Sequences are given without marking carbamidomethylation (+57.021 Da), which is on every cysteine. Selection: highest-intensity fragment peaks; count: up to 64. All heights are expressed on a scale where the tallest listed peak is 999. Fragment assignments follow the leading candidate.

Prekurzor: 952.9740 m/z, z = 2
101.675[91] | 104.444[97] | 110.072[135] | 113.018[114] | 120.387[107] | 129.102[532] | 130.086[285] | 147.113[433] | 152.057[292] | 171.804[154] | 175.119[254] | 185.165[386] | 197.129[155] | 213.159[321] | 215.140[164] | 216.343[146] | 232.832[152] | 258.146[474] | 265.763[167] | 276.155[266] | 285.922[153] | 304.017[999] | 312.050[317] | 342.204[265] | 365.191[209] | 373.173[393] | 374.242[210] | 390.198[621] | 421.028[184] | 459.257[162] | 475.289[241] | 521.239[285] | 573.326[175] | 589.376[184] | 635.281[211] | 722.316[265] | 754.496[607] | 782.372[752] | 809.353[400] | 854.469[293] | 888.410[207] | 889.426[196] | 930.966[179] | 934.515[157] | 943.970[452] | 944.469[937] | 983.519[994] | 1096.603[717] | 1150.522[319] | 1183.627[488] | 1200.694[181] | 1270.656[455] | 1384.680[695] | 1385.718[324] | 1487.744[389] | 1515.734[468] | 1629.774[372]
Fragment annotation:
m/z 147.113: y1 +K
m/z 276.155: y2 +E
m/z 390.198: y3 +N
m/z 521.239: y4 +M
m/z 635.281: y5 +N
m/z 722.316: y6 +S
m/z 809.353: y7 +S
m/z 782.372: y13^2
m/z 213.159: b2 +IV
m/z 342.204: b3 +E
m/z 854.469: b7
m/z 983.519: b8 +E
m/z 1096.603: b9 +L
m/z 1183.627: b10 +S
m/z 1270.656: b11 +S
m/z 1384.680: b12 +N
m/z 1515.734: b13 +M
m/z 1629.774: b14 +N
m/z 129.102: y1-18
m/z 130.086: y1-17
m/z 258.146: y2-18
m/z 373.173: y3-17
m/z 185.165: a2
m/z 1487.744: a13
m/z 943.970: parent-18^2
m/z 944.469: parent-17^2
Proposed peptides:
#1 IVEIRNEELSSNMNEK (confident)
PTMs: none
Formula: C78H133N23O30S
Explained intensity: 63%
Backbone bonds with an ion: 11 of 15
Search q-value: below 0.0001
From protein: Guanosine-pyrophosphohydrolase (spoT, A0AAI8QFH6)
Residues: 110-125
Taxon: Helicobacter cinaedi

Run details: Source species: Helicobacter cinaedi CCUG 18818 = ATCC BAA-847. The sample: strain: ATCC BAA-847. Cleaved with trypsin. Acquired on Q Exactive HF.